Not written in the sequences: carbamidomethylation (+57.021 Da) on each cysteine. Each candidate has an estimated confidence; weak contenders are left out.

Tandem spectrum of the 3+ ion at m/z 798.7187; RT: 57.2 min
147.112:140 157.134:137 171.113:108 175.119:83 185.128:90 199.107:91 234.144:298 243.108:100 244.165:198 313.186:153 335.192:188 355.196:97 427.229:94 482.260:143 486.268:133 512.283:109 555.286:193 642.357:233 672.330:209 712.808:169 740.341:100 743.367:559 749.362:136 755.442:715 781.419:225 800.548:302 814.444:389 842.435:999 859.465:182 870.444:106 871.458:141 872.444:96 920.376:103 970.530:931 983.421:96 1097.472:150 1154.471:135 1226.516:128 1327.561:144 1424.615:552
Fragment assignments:
ion	m/z
y1+ +K	147.112
y2+ +S	234.144
y3+ +T	335.192
y4+ +F	482.260
y6+ +EE	740.341
y8+ +NE	983.421
y9+ +N	1097.472
y10+ +E	1226.516
y11+ +T	1327.561
y12+ +P	1424.615
y12++	712.808
b6+	672.330
b7+ +A	743.367
b8+ +V	842.435
b9+ +K	970.530
a8+	814.444
internal VA	171.113
internal PT	199.107
internal RETV	486.268
Best match: ADRETVAVKPTENNEEEFTSK [firm, 99%]
Modified residues: none
Monoisotopic mass: 2393.1347 Da
Precursor mass error: -0.2 ppm
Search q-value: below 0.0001
Taxon: Homo sapiens

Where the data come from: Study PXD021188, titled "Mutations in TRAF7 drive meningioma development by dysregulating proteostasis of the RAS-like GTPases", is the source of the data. Species of origin: Homo sapiens. The sample: material: primary meningeal cells; extract: tryptic digest, total proteome. Digest: trypsin. The experiment used Q Exactive HF as its mass spectrometer.